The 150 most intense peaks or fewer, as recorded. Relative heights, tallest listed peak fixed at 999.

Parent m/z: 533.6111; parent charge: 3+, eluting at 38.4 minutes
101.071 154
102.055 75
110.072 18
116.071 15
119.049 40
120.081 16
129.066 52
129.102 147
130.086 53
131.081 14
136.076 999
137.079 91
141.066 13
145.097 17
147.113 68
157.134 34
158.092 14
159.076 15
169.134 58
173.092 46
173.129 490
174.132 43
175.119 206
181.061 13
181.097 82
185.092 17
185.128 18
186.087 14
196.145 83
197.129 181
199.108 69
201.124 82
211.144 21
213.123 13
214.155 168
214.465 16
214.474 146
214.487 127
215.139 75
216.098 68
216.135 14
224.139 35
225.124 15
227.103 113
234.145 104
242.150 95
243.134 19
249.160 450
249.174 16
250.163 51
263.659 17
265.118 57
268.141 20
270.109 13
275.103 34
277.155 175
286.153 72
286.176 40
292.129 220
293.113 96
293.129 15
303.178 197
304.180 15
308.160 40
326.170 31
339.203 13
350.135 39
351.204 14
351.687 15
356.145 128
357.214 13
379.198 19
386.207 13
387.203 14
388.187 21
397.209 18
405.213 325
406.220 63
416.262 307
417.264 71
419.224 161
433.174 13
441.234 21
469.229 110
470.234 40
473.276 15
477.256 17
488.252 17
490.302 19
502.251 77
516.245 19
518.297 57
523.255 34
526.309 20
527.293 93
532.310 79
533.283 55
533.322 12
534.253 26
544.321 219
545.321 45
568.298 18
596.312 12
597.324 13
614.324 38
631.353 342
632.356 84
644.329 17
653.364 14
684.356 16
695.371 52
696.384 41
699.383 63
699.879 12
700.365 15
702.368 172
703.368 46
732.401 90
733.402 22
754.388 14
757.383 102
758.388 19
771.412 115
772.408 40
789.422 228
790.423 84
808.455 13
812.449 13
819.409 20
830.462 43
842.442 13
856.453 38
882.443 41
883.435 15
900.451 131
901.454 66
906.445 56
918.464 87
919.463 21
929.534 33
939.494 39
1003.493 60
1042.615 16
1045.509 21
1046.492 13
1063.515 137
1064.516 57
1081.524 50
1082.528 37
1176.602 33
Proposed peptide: IYQIYEGTSQIQR (99%)
Elemental formula: C71H111N19O23
Bond coverage: 11 of 12
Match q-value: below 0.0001
Source protein: Medium-chain specific acyl-CoA dehydrogenase, mitochondrial (ACADM, P11310)
Protein's organism: Homo sapiens
Measured neutral mass: 1597.811 Da
Residues the ladder does not order: I1-Y2
Matched peaks: imm(Q) = 101.071; imm(E) = 102.055; int. GT-CO = 131.081; imm(Y) = 136.076; imm(Y) isotope = 137.079; int. GT-H2O = 141.066; y1-NH3 = 158.092; int. GT = 159.076; y1 = 175.119; int. QI-CO = 214.155; int. SQ = 216.098; int. QI = 242.150; a2 = 249.160; a2 isotope = 250.163; int. YE-CO = 265.118; int. YE-H2O = 275.103; b2 = 277.155; y2-NH3 = 286.153; int. YQ = 292.129; int. YE = 293.113; int. YQ isotope = 293.129; y2 = 303.178; y2 isotope = 304.180; int. YEG = 350.135; y7-H2O^2+ = 386.207; b3-H2O = 387.203; b3-NH3 = 388.187; b3 = 405.213; b3 isotope = 406.220; y3 = 416.262; y3 isotope = 417.264; a4 = 490.302; b4 = 518.297; y4-H2O = 526.309; y4-NH3 = 527.293; int. QIYE = 534.253; y4 = 544.321; y4 isotope = 545.321; y5-NH3 = 614.324; y5 = 631.353; y5 isotope = 632.356; y6 = 732.401; y6 isotope = 733.402; y7-H2O = 771.412; y7 = 789.422; y7 isotope = 790.423; y8-H2O = 900.451; y8-H2O isotope = 901.454; y8 = 918.464; y8 isotope = 919.463; y9-H2O = 1063.515; y9-H2O isotope = 1064.516; y9 = 1081.524; y9 isotope = 1082.528; y10-H2O = 1176.602
Another precursor seems to contribute: TVPEELVKPEELSK (3+), giving y1 = 147.113; b2 = 201.124; y2 = 234.145; y6 = 702.368; y7 = 830.462; y8 = 929.534; y9 = 1042.615

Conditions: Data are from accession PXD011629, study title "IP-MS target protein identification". Sample details: material: SDS-PAGE gel band of immunoprecipitate; treatment: immunoprecipitation with monoclonal antibody; extract: antibody pull-down, in-gel digest. For digestion, trypsin was used. Fragmentation technique: HCD.